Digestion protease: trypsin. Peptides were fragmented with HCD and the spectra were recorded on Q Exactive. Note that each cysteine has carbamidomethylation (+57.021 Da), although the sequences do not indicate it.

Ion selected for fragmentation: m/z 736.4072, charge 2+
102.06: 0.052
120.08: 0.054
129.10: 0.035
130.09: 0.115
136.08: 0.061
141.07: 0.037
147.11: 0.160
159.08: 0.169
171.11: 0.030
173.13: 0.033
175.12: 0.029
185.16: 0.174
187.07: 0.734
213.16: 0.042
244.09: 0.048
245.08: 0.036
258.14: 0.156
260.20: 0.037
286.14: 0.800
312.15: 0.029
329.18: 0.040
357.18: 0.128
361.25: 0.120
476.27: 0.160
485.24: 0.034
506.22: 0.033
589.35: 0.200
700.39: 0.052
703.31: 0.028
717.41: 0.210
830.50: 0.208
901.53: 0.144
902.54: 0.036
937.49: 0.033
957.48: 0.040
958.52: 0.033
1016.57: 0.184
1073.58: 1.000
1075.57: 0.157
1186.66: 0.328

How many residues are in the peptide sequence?
14 amino acid residues.

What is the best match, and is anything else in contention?
GEVLGDALQLDTLK, secure, 99%

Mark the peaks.
102.06 [immonium E], 129.10 [y1-H2O+], 130.09 [y1-NH3+], 147.11 [y1+], 159.08 [a2+], 171.11 [internal LG], 185.16 [internal VL-CO], 187.07 [b2+], 213.16 [internal VL], 244.09 [internal GDA], 258.14 [a3+], 260.20 [y2+], 286.14 [b3+], 357.18 [internal QLD], 361.25 [y3+], 476.27 [y4+], 589.35 [y5+], 700.39 [y6-NH3+], 717.41 [y6+], 830.50 [y7+], 901.53 [y8+], 1016.57 [y9+], 1073.58 [y10+], 1186.66 [y11+]